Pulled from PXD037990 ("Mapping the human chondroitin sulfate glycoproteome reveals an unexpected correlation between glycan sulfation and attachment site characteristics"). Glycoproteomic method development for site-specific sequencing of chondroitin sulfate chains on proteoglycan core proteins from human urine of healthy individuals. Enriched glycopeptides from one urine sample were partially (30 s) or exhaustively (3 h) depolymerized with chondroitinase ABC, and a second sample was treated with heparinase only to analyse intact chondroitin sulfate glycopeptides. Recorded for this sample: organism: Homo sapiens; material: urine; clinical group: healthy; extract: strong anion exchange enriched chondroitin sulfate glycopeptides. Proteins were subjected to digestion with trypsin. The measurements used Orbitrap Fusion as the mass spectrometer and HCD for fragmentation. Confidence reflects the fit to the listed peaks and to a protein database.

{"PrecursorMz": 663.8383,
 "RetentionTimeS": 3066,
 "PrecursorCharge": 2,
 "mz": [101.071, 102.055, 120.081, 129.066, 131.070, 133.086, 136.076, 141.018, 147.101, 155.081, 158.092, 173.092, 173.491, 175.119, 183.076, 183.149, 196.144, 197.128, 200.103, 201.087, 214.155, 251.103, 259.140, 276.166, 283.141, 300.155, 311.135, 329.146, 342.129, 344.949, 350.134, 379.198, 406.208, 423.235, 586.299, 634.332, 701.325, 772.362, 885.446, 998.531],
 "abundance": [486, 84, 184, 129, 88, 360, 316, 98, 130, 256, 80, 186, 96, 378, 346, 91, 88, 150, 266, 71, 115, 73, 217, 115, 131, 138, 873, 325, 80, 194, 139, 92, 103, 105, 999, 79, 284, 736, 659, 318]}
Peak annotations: y1 175.119, y2 276.166, y3 423.235, y4 586.299, y5 701.325, y6 772.362, y7 885.446, y8 998.531, b2 201.087, b3 329.146, y1-NH3 158.092, y2-NH3 259.140, y3-NH3 406.208, b2-H2O 183.076, b3-H2O 311.135, a1 102.055, a2 173.092, internal-AQ 200.103, internal-LAD 300.155, internal-ADY 350.134, immonium Q 101.071, immonium F 120.081, immonium Y 136.076
Leading candidate: EAQLLADYFTR 0.99
Modified residues: none; Molecular formula: C60H91N15O19; Matched intensity: 77%; Bond coverage: 9 of 10; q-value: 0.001